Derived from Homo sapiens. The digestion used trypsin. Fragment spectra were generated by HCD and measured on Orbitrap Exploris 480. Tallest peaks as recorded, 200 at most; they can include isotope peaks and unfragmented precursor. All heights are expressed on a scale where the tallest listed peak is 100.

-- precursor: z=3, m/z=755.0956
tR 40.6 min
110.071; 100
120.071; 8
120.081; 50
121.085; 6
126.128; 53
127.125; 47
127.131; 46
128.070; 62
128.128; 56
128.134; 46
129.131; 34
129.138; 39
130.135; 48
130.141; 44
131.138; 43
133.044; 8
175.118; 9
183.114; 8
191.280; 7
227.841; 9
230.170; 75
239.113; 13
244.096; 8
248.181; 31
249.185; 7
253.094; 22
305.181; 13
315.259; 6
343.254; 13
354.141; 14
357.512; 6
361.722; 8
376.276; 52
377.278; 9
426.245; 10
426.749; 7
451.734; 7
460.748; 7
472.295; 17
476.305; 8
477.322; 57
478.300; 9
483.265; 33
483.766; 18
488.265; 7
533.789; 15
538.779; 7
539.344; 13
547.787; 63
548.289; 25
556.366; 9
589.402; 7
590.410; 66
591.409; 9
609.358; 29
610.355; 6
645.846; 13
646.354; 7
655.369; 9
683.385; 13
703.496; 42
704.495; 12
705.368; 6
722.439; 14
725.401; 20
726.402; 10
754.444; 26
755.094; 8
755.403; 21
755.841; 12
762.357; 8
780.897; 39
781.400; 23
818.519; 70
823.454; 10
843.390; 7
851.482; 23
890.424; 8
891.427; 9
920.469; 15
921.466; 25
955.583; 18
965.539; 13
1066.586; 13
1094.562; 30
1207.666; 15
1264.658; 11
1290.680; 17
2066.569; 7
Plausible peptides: {"[TMT6plex]-LQ[Deamidated]HLENELTHDIITK[TMT6plex]": 0.99}
PTMs: a TMT 6/10/11-plex tag on the N-terminus, deamidation on Q2 and a TMT 6/10/11-plex tag on K15
Formula: C95[13C]8H169N23[15N]2O31
Share of listed intensity explained: 73%
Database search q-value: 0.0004
Fragment annotation: 110.071 [immonium H]; 126.128 [reporter]; 127.125 [reporter]; 127.131 [reporter]; 128.128 [reporter]; 128.134 [reporter]; 129.131 [reporter]; 129.138 [reporter]; 130.135 [reporter]; 130.141 [reporter]; 131.138 [reporter]; 230.170 [cleaved tag]; 239.113 [TH internal]; 253.094 [HD internal]; 305.181 [b3 2+]; 315.259 [a1]; 343.254 [b1]; 354.141 [THD internal]; 361.722 [b4 2+]; 376.276 [y1]; 377.278 [y1 13C]; 426.245 [b5 2+]; 426.749 [b5 2+ 13C]; 472.295 [b2]; 477.322 [y2]; 478.300 [y6 2+]; 483.265 [b6 2+]; 483.766 [b6 2+ 13C]; 538.779 [b7-H2O 2+]; 547.787 [b7 2+]; 548.289 [b7 2+ 13C]; 590.410 [y3]; 591.409 [y3 13C]; 609.358 [b3]; 645.846 [b9-H2O 2+]; 703.496 [y4]; 704.495 [y4 13C]; 722.439 [b4]; 755.094 [prec 3+]; 780.897 [b11 2+]; 781.400 [b11 2+ 13C]; 818.519 [y5]; 851.482 [b5]; 955.583 [y6]; 965.539 [b6]; 1094.562 [b7]; 1207.666 [b8]; 1290.680 [b9-H2O]